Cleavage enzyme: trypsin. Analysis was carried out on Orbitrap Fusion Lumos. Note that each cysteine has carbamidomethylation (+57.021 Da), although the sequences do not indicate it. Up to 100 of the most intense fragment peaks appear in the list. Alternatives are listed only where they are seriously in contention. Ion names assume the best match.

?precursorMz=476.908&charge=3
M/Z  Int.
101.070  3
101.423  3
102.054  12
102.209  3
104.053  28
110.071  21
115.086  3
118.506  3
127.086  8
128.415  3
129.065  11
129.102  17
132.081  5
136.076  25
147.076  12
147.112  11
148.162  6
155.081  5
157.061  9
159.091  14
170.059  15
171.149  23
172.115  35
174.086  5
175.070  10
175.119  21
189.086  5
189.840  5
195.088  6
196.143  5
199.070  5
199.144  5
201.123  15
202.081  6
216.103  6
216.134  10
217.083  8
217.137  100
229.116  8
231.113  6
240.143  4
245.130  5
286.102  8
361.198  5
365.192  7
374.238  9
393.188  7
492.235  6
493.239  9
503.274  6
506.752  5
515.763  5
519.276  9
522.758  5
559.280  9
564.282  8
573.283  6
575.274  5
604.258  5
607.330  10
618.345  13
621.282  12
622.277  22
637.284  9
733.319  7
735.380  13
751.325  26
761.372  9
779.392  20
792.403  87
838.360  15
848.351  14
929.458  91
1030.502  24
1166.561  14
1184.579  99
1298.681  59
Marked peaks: 175.119 (y1 +R), 607.330 (y5), 735.380 (y6 +Q), 792.403 (y7 +G), 929.458 (y8 +H), 1030.502 (y9 +T), 515.763 (y9^2+), 564.282 (y10^2+ +P), 1184.579 (y11 +G), 245.130 (b2 +MI), 506.752 (y9-H2O^2+), 1166.561 (y11-H2O), 217.137 (a2), 127.086 (internal GP-CO), 155.081 (internal GP), 195.088 (internal HG), 201.123 (internal TV), 393.188 (internal GPTH), 101.070 (Imm-Q), 104.053 (Imm-M), 110.071 (Imm-H)
Peptide candidates:
#1 MIGPTHGQMTVTR 99%
Mods: none | Chemical formula: C59H101N19O18S2 | Theoretical neutral mass: 1427.7013 Da | Cleavages seen: 8 of 12 | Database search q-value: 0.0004